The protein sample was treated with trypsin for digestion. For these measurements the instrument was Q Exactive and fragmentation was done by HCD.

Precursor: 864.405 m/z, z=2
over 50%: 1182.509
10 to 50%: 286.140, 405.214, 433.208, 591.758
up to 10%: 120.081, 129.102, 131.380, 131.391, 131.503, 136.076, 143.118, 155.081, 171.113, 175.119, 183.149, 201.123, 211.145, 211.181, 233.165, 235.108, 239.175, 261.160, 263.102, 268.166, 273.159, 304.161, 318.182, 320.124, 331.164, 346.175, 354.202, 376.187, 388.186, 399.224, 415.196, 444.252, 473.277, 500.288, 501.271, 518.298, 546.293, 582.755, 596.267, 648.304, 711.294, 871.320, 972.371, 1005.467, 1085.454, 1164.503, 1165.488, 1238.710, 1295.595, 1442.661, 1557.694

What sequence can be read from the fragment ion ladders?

The precursor is at m/z 864.405, its charge is 2+, and its neutral mass is 1726.795 Da.

y series from the C-terminal end, starting value H2O + H+ (19.018):
y1 175.119: +156.101 = R
y2 304.161: +129.042 = E
y4 596.267: +292.106 = maybe E + Y; order not shown
y5 711.294: +115.027 = D
y6 871.320: +160.026 = C(+57.02)
y7 972.371: +101.051 = T
y8 1085.454: +113.083 = L/I
y9 1182.509: +97.055 = P
y11 1442.661: +260.152 = maybe F + L/I; order not shown
y12 1557.694: +115.033 = D
Last y ion to whole peptide (MH+): 170.11 = maybe A + V, or G + L/I; order not shown

Beginning at a proton (1.007), read the b ions from the N-terminus:
b2 171.113: +170.106 = maybe A + V, or G + L/I; order not shown
b3 286.140: +115.027 = D
b4 433.208: +147.068 = F
b5 546.293: +113.085 = L/I
b ion 1295.595: +749.302 = a gap that this step does not resolve
The last b ion falls 414.20 short of MH+ minus water, which corresponds to a gap that this step does not resolve

The complement of y 596.267 lies 163.05 from b 1295.595: Y
The complement of y 304.161 lies 129.05 from b 1295.595: E

What the steps support is [170.106 Da]DFLPLTC(cam)DYEER; they leave the rest open. I and L are not distinguished.

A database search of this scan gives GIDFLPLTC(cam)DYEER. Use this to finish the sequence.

GI weighs 170.106, for the gap of 170.106.
Calculated mass 1726.787 Da; observed 1726.795 Da.

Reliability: firm
Ions assigned:
175.119 → y1
304.161 → y2
596.267 → y4
711.294 → y5
871.320 → y6
972.371 → y7
1085.454 → y8
1182.509 → y9
591.758 → y9^2+
648.304 → y10^2+
1442.661 → y11
1557.694 → y12
171.113 → b2
286.140 → b3
433.208 → b4
546.293 → b5
1295.595 → b11
1164.503 → y9-H2O
1165.488 → y9-NH3
582.755 → y9-H2O^2+
415.196 → b4-H2O
143.118 → a2
405.214 → a4
518.298 → a5
183.149 → internal-LP-CO
211.145 → internal-LP
233.165 → internal-FL-CO
235.108 → internal-DF-CO
261.160 → internal-FL
263.102 → internal-DF
376.187 → internal-IDF
120.081 → imm. F
136.076 → imm. Y